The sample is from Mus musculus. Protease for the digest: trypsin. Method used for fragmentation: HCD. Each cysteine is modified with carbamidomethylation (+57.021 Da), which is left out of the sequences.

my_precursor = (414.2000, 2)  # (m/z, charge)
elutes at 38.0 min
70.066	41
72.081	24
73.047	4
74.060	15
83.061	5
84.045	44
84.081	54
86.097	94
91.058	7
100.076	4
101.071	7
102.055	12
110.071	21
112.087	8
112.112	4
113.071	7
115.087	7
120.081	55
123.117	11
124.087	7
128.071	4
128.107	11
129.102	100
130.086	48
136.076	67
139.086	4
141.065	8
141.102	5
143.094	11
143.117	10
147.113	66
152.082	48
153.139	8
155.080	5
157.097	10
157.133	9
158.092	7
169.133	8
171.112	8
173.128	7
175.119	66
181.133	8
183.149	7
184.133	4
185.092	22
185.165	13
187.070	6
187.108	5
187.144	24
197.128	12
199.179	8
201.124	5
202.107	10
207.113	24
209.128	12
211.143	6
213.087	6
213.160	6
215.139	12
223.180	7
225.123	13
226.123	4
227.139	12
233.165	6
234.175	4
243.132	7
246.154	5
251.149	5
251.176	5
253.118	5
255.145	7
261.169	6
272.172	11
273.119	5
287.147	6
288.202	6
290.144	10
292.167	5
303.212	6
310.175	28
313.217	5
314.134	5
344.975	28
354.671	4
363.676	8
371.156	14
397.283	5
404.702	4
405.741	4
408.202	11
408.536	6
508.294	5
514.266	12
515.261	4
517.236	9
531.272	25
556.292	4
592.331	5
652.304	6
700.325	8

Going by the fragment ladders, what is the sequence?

The neutral mass is 826.385 Da for the 2+ precursor at m/z 414.2000.

y-ion ladder, read starting at the C-terminus, from H2O plus a proton (19.018):
y1 147.113: +128.095 = K
y2 310.175: +163.062 = Y
y4 514.266: +204.091 = a gap, perhaps F + G
y6 700.325: +186.059 = a gap, perhaps A + D, or E + G
Last y ion to whole peptide (MH+): 127.07 = T with the terminal +26.02

b series, read from the N-terminus, beginning at a proton (1.007):
b1 128.071: +127.064 = T with the terminal +26.02
b2 185.092: +57.021 = G
b3 314.134: +129.042 = E
b4 371.156: +57.022 = G
Step from the last b ion to MH+ less water: 438.23 = a stretch of undetermined residues

Joining the ladders at b 371.156 and y 310.175: 147.07 = F

(+26)-TGEGFYK, calculated mass 826.386 Da, is the peptide that was matched.

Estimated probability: 0.90
Fragment matches: 74.060 -> T immonium; 84.045 -> E-H2O immonium; 84.081 -> K-NH3 immonium; 100.076 -> a1; 102.055 -> E immonium; 120.081 -> F immonium; 128.071 -> b1; 129.102 -> y1-H2O; 130.086 -> y1-NH3; 136.076 -> Y immonium; 147.113 -> y1; 157.097 -> a2; 185.092 -> b2; 292.167 -> y2-H2O; 310.175 -> y2; 314.134 -> b3; 371.156 -> b4; 514.266 -> y4; 700.325 -> y6